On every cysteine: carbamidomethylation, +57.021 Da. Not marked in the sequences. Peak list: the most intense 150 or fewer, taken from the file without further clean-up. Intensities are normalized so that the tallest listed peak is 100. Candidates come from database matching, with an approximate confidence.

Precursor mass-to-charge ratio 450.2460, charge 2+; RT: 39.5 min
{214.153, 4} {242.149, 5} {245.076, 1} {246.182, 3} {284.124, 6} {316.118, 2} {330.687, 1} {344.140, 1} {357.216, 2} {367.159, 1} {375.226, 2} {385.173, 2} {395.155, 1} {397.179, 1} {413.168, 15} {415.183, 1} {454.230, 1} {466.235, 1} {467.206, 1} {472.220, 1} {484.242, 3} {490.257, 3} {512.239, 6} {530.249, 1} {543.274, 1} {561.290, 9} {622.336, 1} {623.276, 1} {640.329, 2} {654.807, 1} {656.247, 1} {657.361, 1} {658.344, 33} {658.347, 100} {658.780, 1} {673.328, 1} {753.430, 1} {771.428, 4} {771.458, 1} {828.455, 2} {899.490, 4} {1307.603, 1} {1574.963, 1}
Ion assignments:
246.182: y2 +VK
375.226: y3 +E
490.257: y4 +D
561.290: y5 +A
658.344: y6 +P
771.428: y7 +I
828.455: y8 +G
242.149: b3 +AGI
357.216: y3-18
543.274: y5-18
640.329: y6-18
214.153: a3
899.490: parent
284.124: int(PAD)
316.118: int(ADE)
413.168: int(PADE)
415.183: int(ADEV)
512.239: int(PADEV)
Suggested sequence: AGIPADEVK
Est. probability: 99%
Theoretical neutral mass: 898.4760 Da
Share of listed intensity explained: 47%
Cleavages seen: 7 of 8
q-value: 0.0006

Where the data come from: Organism: Xenopus laevis. Recorded for this sample: material: chromatin immunoprecipitate from sperm nuclei replicated in egg extract; extract: formaldehyde cross-linked chromatin immunoprecipitation, in-gel tryptic digest. For digestion, trypsin was used. MS/MS acquired on TripleTOF 4600.